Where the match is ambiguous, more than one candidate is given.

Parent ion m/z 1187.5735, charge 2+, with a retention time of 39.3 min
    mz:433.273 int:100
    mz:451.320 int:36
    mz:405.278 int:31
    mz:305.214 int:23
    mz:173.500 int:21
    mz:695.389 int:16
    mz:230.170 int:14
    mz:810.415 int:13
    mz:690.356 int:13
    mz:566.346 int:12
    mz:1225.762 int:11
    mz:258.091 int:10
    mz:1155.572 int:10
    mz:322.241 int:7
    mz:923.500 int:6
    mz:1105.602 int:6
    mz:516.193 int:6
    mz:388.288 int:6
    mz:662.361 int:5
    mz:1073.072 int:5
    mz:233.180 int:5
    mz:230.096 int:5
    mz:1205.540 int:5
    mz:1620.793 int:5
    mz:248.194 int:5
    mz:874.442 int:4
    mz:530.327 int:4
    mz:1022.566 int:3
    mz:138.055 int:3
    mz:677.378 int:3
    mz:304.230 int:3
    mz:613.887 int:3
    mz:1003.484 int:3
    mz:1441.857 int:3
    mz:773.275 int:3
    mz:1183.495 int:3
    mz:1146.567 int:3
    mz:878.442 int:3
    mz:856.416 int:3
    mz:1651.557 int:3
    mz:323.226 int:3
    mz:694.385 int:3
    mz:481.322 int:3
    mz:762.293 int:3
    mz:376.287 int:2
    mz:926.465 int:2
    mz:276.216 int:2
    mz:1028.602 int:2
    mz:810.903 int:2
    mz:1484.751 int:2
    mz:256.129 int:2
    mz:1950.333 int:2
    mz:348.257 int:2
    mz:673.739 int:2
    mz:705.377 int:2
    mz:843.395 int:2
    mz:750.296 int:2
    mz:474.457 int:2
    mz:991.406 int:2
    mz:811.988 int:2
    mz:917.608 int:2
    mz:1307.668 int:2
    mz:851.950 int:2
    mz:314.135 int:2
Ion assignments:
- 451.320: y1 +K(tmtpro)
- 566.346: y2 +D
- 695.389: y3 +E
- 810.415: y4 +D
- 923.500: y5 +I
- 1022.566: y6 +V
- 433.273: b1 +(tmtpro)-Q
- 530.327: b2 +P
- 690.356: b3 +C(cam)
- 874.442: b5 +PS
- 1003.484: b6 +E
- 1205.540: b8 +SD
- 677.378: y3-H2O
- 1105.602: y7-CH4SO
- 1307.668: y9-CH4SO
- 1620.793: y12-CH4SO
- 405.278: a1
- 662.361: a3
- 1155.572: p-CH4SO^2
- 230.096: int. PC(cam)-CO
- 258.091: int. PC(cam)
- 314.135: int. PSE
- 516.193: int. PSESD
- 305.214: tag ion
Peptide candidates:
  (tmtpro)-QPC(cam)PSESDM(ox)VIDEDK(tmtpro) (secure)
Chemical formula: C86[13C]14H162N20[15N]4O37S2; Calculated monoisotopic mass: 2373.1325 Da; Explained intensity: 68%; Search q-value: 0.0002; Species: Rattus norvegicus

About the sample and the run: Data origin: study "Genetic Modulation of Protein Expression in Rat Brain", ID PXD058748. In terms of species, the sample is from Rattus norvegicus. Cleaved with trypsin. Instrument: Orbitrap Fusion; fragmentation: HCD.